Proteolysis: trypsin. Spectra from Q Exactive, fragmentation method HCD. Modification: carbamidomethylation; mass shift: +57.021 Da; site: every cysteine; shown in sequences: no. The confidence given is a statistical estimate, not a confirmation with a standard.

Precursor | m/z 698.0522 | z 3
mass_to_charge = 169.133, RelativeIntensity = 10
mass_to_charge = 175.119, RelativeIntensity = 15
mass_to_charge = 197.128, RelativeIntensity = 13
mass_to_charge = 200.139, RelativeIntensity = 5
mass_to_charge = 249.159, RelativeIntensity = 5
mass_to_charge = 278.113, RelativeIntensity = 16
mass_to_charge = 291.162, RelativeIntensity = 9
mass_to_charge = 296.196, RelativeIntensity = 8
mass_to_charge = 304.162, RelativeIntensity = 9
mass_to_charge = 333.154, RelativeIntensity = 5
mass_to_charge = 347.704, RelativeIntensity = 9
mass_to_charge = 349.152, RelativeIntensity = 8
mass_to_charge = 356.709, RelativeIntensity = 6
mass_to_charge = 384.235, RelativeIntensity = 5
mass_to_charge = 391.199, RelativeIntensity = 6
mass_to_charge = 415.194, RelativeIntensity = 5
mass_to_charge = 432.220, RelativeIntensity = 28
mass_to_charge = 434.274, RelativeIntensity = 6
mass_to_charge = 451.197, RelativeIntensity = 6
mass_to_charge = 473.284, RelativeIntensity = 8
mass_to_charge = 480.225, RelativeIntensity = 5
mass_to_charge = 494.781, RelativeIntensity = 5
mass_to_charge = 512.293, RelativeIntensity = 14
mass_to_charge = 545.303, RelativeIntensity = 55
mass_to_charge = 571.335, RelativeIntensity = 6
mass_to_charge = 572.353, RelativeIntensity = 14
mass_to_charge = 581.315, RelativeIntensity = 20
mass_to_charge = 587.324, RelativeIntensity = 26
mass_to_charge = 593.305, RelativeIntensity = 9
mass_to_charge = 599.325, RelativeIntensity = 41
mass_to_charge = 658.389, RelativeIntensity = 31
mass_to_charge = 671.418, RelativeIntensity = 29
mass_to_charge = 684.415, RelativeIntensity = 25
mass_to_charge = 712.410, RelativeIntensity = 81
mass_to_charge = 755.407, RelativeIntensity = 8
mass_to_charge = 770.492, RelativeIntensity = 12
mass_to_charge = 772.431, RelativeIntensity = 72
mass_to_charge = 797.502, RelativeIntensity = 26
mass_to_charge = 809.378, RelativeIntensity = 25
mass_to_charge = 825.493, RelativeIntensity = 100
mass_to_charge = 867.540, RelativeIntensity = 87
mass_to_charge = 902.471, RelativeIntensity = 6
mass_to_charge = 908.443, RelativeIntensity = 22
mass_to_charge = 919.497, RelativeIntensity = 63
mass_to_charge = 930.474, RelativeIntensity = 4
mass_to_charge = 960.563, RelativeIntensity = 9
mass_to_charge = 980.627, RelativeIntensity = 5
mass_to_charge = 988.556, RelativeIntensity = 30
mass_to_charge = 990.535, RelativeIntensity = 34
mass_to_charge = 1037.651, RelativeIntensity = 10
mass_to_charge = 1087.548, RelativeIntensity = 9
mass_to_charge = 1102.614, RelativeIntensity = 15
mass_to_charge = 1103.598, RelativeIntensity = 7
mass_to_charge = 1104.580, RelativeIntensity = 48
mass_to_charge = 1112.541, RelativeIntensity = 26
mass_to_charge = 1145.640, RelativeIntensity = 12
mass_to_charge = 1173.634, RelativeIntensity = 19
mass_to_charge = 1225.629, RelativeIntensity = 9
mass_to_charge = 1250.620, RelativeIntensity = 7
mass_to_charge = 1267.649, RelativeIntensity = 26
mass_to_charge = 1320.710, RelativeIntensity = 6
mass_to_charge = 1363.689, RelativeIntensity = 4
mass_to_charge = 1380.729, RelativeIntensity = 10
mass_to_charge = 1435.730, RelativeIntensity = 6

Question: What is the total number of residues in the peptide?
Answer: 19 residues.

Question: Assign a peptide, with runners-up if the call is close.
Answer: HVENITDVFGLPVVVAINR
P(correct): 0.90

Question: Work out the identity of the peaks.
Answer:
m/z 175.119: y1
m/z 473.284: y4
m/z 572.353: y5
m/z 671.418: y6
m/z 770.492: y7
m/z 867.540: y8
m/z 434.274: y8++
m/z 980.627: y9
m/z 1037.651: y10
m/z 480.225: b4
m/z 593.305: b5
m/z 809.378: b7
m/z 908.443: b8
m/z 1112.541: b10
m/z 1225.629: b11
m/z 384.235: y3-H2O
m/z 919.497: y17-H2O++
m/z 296.196: internal PVV

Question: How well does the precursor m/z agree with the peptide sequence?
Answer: Theoretical m/z = 698.0565, thus error = -6.2 ppm.

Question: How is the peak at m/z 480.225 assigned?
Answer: The peak at m/z 480.225 belongs to b4, i.e. the first 4 residues (HVEN), charge 1+.